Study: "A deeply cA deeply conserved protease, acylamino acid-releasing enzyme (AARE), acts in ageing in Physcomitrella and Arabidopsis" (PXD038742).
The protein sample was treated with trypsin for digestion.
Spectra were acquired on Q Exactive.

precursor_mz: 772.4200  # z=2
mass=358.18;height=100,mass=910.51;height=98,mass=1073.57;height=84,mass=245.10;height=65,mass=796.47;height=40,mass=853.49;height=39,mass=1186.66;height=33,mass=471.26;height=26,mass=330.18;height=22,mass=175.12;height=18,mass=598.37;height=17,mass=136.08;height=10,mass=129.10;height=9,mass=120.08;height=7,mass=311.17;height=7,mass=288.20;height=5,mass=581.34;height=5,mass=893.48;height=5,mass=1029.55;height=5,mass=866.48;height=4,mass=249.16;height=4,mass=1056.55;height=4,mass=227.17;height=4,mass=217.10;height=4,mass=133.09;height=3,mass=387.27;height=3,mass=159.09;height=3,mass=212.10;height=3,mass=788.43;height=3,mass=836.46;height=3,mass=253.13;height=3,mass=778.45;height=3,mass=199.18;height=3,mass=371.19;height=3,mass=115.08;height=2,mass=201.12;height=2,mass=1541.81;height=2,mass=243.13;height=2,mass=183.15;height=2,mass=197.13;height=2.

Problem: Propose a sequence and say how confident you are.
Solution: [+42.0106]-AMILYGGPTPNVIR (prob. 99%)

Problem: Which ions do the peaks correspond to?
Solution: 358.18 -> b3; 910.51 -> y9; 1073.57 -> y10; 245.10 -> b2; 796.47 -> y7; 853.49 -> y8; 1186.66 -> y11; 471.26 -> b4; 330.18 -> a3; 175.12 -> y1; 598.37 -> y5; 136.08 -> Imm-Y; 311.17 -> internal PNV; 288.20 -> y2; 581.34 -> y5-NH3; 893.48 -> y9-NH3; 1056.55 -> y10-NH3; 227.17 -> internal IL; 217.10 -> a2; 387.27 -> y3; 212.10 -> internal PN; 836.46 -> y8-NH3; 778.45 -> y7-H2O; 199.18 -> internal IL-CO

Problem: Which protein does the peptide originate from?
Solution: glutathione transferase (GSTF3, A9RSP0, Physcomitrium patens), residues 2 to 15.

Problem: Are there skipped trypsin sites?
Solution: None.

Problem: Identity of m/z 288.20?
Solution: m/z: 288.20 | Ion: y2 | Description: the last 2 residues (IR), charge 1+